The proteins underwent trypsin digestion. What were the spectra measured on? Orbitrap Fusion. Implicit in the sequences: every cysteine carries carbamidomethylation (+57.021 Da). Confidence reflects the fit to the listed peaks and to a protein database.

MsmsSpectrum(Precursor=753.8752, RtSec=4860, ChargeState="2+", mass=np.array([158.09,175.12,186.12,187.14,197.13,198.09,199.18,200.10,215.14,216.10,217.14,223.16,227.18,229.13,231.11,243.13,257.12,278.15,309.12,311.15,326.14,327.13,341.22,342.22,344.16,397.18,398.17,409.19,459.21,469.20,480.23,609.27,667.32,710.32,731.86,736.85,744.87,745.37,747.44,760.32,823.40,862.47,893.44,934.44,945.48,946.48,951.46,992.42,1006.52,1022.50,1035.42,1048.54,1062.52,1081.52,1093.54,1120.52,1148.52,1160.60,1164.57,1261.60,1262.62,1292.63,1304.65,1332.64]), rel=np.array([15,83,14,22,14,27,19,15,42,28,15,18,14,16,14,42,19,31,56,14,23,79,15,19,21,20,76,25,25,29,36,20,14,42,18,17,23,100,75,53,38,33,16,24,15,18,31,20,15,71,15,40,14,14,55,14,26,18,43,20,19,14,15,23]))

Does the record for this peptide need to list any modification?
Nope.

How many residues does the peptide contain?
14 residues.

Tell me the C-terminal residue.
Arginine (R).

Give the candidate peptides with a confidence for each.
#1 MGGGRWDTSSLLAR - 0.99

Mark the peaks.
y1-NH3	158.09
y1	175.12
y2-NH3	229.13
y3-NH3	342.22
b5	459.21
precursor-H2O++	744.87
precursor-NH3++	745.37
y7	747.44
b7	760.32
y8	862.47
b10	1035.42
y9	1048.54
a11	1120.52
b11	1148.52
b12	1261.60
a13	1304.65
b13	1332.64
Probably mixed in: QSQAAAQLTEAMMK [z=2] - b2 216.10, y2 278.15, b3 344.16, y3 409.19, y4 480.23, y5 609.27, y6 710.32, y7 823.40, y8 951.46, y9 1022.50, y10 1093.54, y11 1164.57, y12 1292.63